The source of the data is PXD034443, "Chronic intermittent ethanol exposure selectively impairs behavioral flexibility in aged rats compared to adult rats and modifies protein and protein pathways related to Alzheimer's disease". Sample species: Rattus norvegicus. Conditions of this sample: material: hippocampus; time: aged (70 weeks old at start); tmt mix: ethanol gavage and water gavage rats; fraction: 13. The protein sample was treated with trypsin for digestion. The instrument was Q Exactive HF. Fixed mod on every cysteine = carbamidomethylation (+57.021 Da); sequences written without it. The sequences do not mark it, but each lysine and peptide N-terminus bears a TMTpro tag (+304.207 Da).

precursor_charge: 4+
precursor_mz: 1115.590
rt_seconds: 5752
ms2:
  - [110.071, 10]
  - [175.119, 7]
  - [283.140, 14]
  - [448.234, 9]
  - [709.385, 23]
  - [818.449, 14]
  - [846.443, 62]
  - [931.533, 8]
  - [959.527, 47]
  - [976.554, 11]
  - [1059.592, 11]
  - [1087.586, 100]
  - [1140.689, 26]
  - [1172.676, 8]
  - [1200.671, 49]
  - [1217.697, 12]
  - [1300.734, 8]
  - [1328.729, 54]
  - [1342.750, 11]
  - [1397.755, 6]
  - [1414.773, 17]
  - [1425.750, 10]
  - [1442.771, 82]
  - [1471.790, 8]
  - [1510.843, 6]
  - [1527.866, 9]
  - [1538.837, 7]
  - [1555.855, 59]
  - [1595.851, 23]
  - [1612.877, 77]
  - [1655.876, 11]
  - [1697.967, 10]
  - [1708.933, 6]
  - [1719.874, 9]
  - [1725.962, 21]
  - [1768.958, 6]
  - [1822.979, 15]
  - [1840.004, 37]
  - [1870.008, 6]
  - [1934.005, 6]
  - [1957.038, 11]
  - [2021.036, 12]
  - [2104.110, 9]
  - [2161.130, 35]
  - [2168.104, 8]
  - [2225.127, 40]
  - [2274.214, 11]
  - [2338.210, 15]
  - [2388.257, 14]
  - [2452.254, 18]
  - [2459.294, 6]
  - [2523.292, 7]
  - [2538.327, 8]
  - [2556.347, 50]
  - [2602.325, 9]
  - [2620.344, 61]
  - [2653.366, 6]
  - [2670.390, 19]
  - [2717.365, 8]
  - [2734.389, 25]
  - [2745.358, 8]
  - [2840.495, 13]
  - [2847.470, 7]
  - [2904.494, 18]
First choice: FQEHLQLQNLGINPANIGFSTLTM[+15.9949]ESDKFICIR (99%)
Formula: C186[13C]14H318N48[15N]4O58S2; Monoisotopic mass: 4458.3325 Da; Matched intensity: 96%; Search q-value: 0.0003; Source protein: Clathrin heavy chain 1 (Cltc, P11442); Residues: 9-41; Organism: Rattus norvegicus; Order taken from the database: F1-E3, T21-L22, T23-M24, S26-D27, K28-I30, C31-I32
Ion assignments: 110.071 -> immonium H, 175.119 -> y1, 283.140 -> NPA internal, 448.234 -> y3, 709.385 -> b3, 818.449 -> a4, 846.443 -> b4, 931.533 -> a5, 959.527 -> b5, 1059.592 -> a6, 1087.586 -> b6, 1140.689 -> y6, 1172.676 -> a7, 1200.671 -> b7, 1300.734 -> a8, 1328.729 -> b8, 1342.750 -> y8, 1414.773 -> a9, 1425.750 -> b9-NH3, 1442.771 -> b9, 1471.790 -> y9, 1527.866 -> a10, 1538.837 -> b10-NH3, 1555.855 -> b10, 1595.851 -> b11-NH3, 1612.877 -> b11, 1655.876 -> y11-CH4SO, 1697.967 -> a12, 1708.933 -> b12-NH3, 1719.874 -> y11, 1725.962 -> b12, 1768.958 -> y12-CH4SO, 1822.979 -> b13-NH3, 1840.004 -> b13, 1870.008 -> y13-CH4SO, 1934.005 -> y13, 1957.038 -> y14-CH4SO, 2021.036 -> y14, 2104.110 -> b16-H2O, 2161.130 -> y16-CH4SO, 2168.104 -> y15, 2225.127 -> y16, 2274.214 -> b18-H2O, 2338.210 -> y17, 2388.257 -> y18-CH4SO, 2452.254 -> y18, 2459.294 -> y19-CH4SO, 2523.292 -> y19, 2556.347 -> y20-CH4SO, 2602.325 -> y20-H2O, 2620.344 -> y20, 2670.390 -> y21-CH4SO, 2717.365 -> y21-NH3, 2734.389 -> y21, 2840.495 -> y23-CH4SO, 2847.470 -> y22, 2904.494 -> y23